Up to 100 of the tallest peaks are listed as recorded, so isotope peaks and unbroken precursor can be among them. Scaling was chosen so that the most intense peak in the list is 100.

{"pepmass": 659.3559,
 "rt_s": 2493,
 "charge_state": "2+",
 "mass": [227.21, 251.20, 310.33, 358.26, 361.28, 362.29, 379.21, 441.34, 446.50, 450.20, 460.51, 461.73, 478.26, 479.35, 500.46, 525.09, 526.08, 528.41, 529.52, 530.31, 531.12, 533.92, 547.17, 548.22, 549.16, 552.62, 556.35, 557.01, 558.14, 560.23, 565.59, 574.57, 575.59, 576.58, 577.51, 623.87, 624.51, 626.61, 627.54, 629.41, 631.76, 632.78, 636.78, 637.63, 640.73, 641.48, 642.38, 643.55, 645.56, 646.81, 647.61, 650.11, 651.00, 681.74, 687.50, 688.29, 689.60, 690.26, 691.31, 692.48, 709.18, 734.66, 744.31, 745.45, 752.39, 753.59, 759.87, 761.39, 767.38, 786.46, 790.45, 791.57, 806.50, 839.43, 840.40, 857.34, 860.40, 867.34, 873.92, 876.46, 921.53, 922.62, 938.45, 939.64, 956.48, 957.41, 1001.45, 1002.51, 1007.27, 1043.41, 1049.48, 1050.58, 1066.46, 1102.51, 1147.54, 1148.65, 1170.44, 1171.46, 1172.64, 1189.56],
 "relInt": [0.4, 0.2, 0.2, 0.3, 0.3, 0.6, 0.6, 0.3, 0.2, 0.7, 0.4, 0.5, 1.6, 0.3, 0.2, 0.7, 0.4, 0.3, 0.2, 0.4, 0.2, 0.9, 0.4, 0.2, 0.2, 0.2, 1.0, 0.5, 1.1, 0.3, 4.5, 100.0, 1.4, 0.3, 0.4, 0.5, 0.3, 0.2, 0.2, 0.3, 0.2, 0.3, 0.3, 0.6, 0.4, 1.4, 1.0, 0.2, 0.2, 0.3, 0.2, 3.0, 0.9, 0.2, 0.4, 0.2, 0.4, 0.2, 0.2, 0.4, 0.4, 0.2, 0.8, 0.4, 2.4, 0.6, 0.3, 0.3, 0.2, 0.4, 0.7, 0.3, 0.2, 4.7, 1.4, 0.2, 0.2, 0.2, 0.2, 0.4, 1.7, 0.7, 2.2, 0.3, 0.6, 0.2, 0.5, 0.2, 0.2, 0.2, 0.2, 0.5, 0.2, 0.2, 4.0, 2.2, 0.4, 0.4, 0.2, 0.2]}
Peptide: AVPEMTDLVSKK
Confidence: good
Mods: none
Calculated mass: 1316.7010 Da
Share of listed intensity explained: 70%
Bond coverage: 1 of 11
Observed mass: 1316.697 Da
Marked peaks:
y10 2+ or y5 574.57
b8-H2O 839.43
b8-H2O iso1 840.40
b9-H2O 938.45
b9-H2O iso1 939.64
y10 1147.54
y10 iso1 1148.65

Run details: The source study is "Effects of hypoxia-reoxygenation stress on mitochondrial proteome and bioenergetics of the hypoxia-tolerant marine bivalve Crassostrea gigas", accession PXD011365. Organism(s): Magallana gigas. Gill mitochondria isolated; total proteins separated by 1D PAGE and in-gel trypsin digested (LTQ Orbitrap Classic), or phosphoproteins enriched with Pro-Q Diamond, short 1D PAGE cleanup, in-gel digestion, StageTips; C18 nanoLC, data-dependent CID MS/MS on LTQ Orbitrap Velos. Recorded for this sample: material: gill mitochondria. Protease used: trypsin. The data were collected using CID fragmentation. Fragment m/z values are accurate only to about 0.5.